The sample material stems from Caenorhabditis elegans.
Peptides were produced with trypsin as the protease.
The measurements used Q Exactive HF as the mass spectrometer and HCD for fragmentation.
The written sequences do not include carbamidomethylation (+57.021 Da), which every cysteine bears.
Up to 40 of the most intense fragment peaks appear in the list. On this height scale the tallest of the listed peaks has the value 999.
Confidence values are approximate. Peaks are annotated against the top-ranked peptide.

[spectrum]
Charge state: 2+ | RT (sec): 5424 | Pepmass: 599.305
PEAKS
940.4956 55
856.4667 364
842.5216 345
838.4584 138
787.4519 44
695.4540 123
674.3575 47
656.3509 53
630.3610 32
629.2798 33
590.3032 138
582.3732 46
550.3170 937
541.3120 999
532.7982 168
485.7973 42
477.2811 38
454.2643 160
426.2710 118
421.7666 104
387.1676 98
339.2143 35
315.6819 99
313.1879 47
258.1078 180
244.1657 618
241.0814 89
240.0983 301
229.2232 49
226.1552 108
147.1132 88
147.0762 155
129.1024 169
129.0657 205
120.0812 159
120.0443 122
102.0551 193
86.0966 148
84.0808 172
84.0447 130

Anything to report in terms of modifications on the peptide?
Yes. What should be reported: phosphorylation on S7.

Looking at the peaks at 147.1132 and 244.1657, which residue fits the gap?
Difference 97.0525, in line with proline (P) (residue mass 97.0528).

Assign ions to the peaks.
ion	m/z
y1	147.1132
y2	244.1657
y7	940.4956
b2	258.1078
b5	674.3575
b6	787.4519
y1-H2O	129.1024
y2-H2O	226.1552
y3-H3PO4	313.1879
y4-H3PO4	426.2710
y5-H3PO4	582.3732
y6-H3PO4	695.4540
y7-H3PO4	842.5216
y7-H3PO4++	421.7666
y8-H3PO4++	485.7973
b2-H2O	240.0983
b2-NH3	241.0814
b3-H2O	387.1676
b5-H2O	656.3509
b7-H3PO4	856.4667
a1	102.0551
parent-H3PO4++	550.3170
parent-H2O++	590.3032
imm E-H2O	84.0447
imm K-NH3	84.0808
imm L/I	86.0966
imm F	120.0812

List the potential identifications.
EQFLRLS(+79.97)PK (0.99)

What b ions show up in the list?
b2, b5 and b6.